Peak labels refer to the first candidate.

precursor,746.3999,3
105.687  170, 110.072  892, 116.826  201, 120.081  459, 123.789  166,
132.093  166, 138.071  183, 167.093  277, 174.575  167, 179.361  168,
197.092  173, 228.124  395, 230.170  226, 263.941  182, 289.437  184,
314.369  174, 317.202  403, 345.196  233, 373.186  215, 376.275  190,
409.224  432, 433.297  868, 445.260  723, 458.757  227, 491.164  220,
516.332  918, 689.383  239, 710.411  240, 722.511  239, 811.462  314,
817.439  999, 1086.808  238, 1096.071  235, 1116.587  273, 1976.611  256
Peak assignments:
* 376.275 = y1+ +K[+229.1629]
* 433.297 = y2+ +G
* 317.202 = b1+ +[+229.1629]-S
* 445.260 = b2+ +Q
* 689.383 = b4+ +PF
* 817.439 = b5+ +Q
* 1116.587 = b8+ +VAE
* 516.332 = y3-CH4SO+
* 710.411 = y5-CH4SO+
* 811.462 = y6-CH4SO+
* 373.186 = QPF internal
* 110.072 = imm. H
* 120.081 = imm. F
* 230.170 = tag ion
Shortlist:
1. [+229.1629]-SQPFQVAEVFTGHM[+15.9949]GK[+229.1629] 0.80
2. [+229.1629]-SQPFQVAEVFTGH[+15.9949]MGK[+229.1629] 0.10

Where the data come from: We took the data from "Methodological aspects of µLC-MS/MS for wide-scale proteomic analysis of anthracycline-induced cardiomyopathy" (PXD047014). Sample from Oryctolagus cuniculus. The sample: strain: New Zealand White; material: left ventricular myocardium; tmt channels: daunorubicin-treated and saline control, 3 animals each. Proteolysis: trypsin. The instrument in this experiment was Q Exactive; ions were fragmented by HCD.